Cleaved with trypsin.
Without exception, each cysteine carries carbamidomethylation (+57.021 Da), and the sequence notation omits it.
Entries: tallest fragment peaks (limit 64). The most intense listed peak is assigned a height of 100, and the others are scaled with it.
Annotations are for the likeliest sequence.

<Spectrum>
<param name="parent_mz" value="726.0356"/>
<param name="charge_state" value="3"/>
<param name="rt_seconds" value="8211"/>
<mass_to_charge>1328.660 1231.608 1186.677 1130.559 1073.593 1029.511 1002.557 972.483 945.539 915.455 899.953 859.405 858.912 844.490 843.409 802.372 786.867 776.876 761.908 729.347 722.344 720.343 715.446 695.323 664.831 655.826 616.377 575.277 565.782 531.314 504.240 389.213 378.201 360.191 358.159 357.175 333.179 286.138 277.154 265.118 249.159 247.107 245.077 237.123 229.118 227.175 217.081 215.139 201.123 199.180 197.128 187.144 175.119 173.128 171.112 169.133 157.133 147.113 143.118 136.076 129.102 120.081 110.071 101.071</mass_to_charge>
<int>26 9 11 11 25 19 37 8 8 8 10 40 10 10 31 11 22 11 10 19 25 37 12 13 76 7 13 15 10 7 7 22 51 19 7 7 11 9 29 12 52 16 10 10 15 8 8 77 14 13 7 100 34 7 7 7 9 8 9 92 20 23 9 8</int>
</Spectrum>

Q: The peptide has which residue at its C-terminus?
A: Arginine, R.

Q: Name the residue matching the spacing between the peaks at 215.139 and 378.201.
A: Between the peaks lies a gap of 163.062, matching tyrosine (Y), for which the residue mass is 163.063.

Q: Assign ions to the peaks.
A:
* 110.07 = Imm-H
* 120.08 = Imm-F
* 136.08 = Imm-Y
* 143.12 = GL-CO internal
* 171.11 = GL internal
* 175.12 = y1+
* 187.14 = a2+
* 197.13 = b2-H2O+
* 199.18 = IL-CO internal
* 201.12 = LD-CO internal
* 215.14 = b2+
* 217.08 = DE-CO internal
* 227.18 = IL internal
* 229.12 = LD internal
* 245.08 = DE internal
* 249.16 = LY-CO internal
* 277.15 = LY internal
* 286.14 = ADV internal
* 357.18 = PTTG internal
* 358.16 = LDE internal
* 360.19 = b3-H2O+
* 378.20 = b3+
* 389.21 = y3+
* 504.24 = y4+
* 565.78 = y10++
* 575.28 = y5+
* 655.83 = y12-H2O++
* 664.83 = y12++
* 720.34 = y13-H2O++
* 722.34 = y6+
* 729.35 = y13++
* 786.87 = y14++
* 843.41 = y15++
* 859.41 = y7+
* 899.95 = y16++
* 972.48 = y8+
* 1029.51 = y9+
* 1130.56 = y10+
* 1231.61 = y11+
* 1328.66 = y12+

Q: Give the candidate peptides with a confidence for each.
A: TLYILDEPTTGLHFADVDR 0.99
Likely also present: YTLAGTEVSALLGR, 2+, precursor 725.90. Ions: b2+ 265.12, y6+ 616.38, y7+ 715.45, y8+ 844.49, y9+ 945.54, y10+ 1002.56, y11+ 1073.59, y12+ 1186.68